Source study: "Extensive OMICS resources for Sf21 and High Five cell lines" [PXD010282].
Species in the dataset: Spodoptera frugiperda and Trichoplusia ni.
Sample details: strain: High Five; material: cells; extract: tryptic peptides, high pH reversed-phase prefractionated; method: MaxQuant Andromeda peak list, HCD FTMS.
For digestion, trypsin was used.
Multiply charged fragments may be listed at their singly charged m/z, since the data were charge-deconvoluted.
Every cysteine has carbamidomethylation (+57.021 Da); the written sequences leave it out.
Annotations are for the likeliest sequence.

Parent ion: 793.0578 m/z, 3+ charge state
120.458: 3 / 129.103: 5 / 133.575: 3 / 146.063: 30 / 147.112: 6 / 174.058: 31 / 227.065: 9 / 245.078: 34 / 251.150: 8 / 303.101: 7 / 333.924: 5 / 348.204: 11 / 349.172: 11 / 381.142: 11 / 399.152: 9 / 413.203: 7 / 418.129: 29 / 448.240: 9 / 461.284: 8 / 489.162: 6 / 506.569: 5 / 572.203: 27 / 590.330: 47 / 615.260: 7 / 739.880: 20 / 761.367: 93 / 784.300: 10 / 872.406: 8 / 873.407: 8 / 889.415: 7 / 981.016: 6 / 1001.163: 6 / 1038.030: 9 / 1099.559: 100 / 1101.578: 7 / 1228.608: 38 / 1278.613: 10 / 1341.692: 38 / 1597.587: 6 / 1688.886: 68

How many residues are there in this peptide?
Peptide length = 21 residues.

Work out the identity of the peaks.
147.112 y1 +K, 349.172 y3 +SD, 448.240 y4 +V, 761.367 y7 +PSE, 1099.559 y10 +PIQ, 1228.608 y11 +E, 1341.692 y12 +L, 739.880 y13^2+ +H, 1688.886 y15 +PL, 1038.030 y19^2+, 174.058 b1 +[Acetyl]-M, 303.101 b2 +E, 418.129 b3 +D, 489.162 b4 +A, 1278.613 b11, 129.103 y1-18, 872.406 y8-17, 572.203 b5-18, 146.063 a1, 227.065 internal ED-18, 245.078 internal ED, 251.150 internal LH, 348.204 internal PLH, 413.203 internal PSEV, 461.284 internal PLHL, 590.330 internal PLHLE, 615.260 internal PSEVSD, 873.407 y8-17 isotope

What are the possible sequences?
[Acetyl]-MEDATVPLHLEPIQPSEVSDK (prob. 99%)

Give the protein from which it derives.
Probable RNA-binding protein 18 (LOC113491785, A0A7E5V8Y5, Trichoplusia ni), residues 1 to 21.

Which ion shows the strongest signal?
Ion y10 is the peak at m/z 1099.559: the last 10 residues (PIQPSEVSDK), charge 1+.

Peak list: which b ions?
b1, b2, b3, b4 and b11.

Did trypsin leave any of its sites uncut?
No missed cleavages.